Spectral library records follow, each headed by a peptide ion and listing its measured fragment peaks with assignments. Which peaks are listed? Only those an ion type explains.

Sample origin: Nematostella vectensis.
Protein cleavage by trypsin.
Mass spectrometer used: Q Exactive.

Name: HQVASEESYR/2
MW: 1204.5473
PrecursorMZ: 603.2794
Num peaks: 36
101.071 3 immonium Q
110.071 100 immonium H
112.087 2 immonium R-NH3
136.075 5 immonium Y
158.092 4 y1-NH3
175.118 14 y1
199.071 1 int. SE-H2O
200.138 4 int. QV-CO
217.081 2 int. SE
223.107 2 int. SY-CO
228.133 2 int. QV
248.113 6 b2-H2O
249.097 20 b2-NH3
251.101 1 int. SY
259.092 1 int. EE
266.124 25 b2
321.155 3 y2-NH3
328.113 1 int. SEE-H2O
338.181 2 y2
346.123 3 int. SEE
347.181 9 b3-H2O
365.193 3 b3
408.187 2 y3-NH3
417.160 1 int. ASEE
425.213 8 y3
525.744 4 y9-H2O²⁺
537.228 1 y4-NH3
554.254 7 y4
683.297 3 y5
770.329 8 y6
823.353 1 y7-H2O
841.365 24 y7
922.421 2 y8-H2O
940.433 38 y8
1050.481 4 y9-H2O
1068.491 23 y9
Match confidence: 99%